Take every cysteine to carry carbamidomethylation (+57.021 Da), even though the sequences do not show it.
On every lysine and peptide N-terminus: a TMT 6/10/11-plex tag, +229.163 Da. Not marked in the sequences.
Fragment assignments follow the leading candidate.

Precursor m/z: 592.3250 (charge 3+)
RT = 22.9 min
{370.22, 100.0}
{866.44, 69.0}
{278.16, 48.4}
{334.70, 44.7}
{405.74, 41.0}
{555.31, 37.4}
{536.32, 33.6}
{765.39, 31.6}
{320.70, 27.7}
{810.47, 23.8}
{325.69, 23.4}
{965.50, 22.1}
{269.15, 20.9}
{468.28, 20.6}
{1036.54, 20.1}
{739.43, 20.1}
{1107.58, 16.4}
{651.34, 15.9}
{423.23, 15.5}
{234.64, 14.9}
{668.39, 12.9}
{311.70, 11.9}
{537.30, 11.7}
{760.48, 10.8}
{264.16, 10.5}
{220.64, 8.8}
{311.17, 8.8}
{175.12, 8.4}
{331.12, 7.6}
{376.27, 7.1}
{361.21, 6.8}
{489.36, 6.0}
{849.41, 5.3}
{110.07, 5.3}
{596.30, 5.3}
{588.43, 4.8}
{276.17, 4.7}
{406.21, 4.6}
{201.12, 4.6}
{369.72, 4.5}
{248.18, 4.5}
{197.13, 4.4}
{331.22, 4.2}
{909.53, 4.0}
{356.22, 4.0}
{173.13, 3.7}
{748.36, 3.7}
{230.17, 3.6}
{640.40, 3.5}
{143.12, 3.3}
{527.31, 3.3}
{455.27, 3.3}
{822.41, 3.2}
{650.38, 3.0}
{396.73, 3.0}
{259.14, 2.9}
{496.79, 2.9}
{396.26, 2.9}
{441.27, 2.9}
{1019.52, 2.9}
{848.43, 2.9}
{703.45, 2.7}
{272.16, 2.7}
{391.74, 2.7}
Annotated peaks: 370.22 = b5 2+ | 866.44 = y7 | 278.16 = b3 2+ | 334.70 = b4 2+ | 405.74 = b6 2+ | 555.31 = b3 | 536.32 = y4 | 765.39 = y6 | 810.47 = b6 | 325.69 = b4-H2O 2+ | 965.50 = y8 | 269.15 = b3-H2O 2+ | 468.28 = b2 | 1036.54 = y9 | 739.43 = b5 | 1107.58 = y10 | 651.34 = y5 | 423.23 = y3 | 234.64 = b2 2+ | 668.39 = b4 | 537.30 = b3-H2O | 175.12 = y1 | 331.12 = int(TND) | 361.21 = b5-H2O 2+ | 849.41 = y7-NH3 | 110.07 = Imm-H | 276.17 = y2 | 406.21 = y3-NH3 | 201.12 = int(SL) | 331.22 = b1 | 909.53 = b7 | 173.13 = int(SL-CO) | 748.36 = y6-NH3 | 230.17 = tag ion | 640.40 = a4 | 527.31 = a3 | 455.27 = b7 2+ | 650.38 = b4-H2O | 396.73 = b6-H2O 2+ | 259.14 = y2-NH3 | 496.79 = b8-H2O 2+ | 1019.52 = y9-NH3 | 848.43 = y7-H2O | 272.16 = int(SLA)
Call: THSLAAVTNDIFTR
How sure: 99%
Close rivals: none found
Chemical formula: C75[13C]4H128N21[15N]O24; Calculated mass: 1773.9576 Da; Precursor mass error: -2.5 ppm; Intensity explained: 84%; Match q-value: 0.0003; Protein match: Urease accessory protein ureG-like protein (CTHT_0002190, G0RZ97); Taxon: Chaetomium thermophilum; Precursor neutral mass: 1773.953 Da

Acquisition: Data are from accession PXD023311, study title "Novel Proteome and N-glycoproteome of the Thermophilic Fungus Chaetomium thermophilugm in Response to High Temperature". Sample species: Thermochaetoides thermophila. Digestion: trypsin. Acquired on Q Exactive Plus with HCD.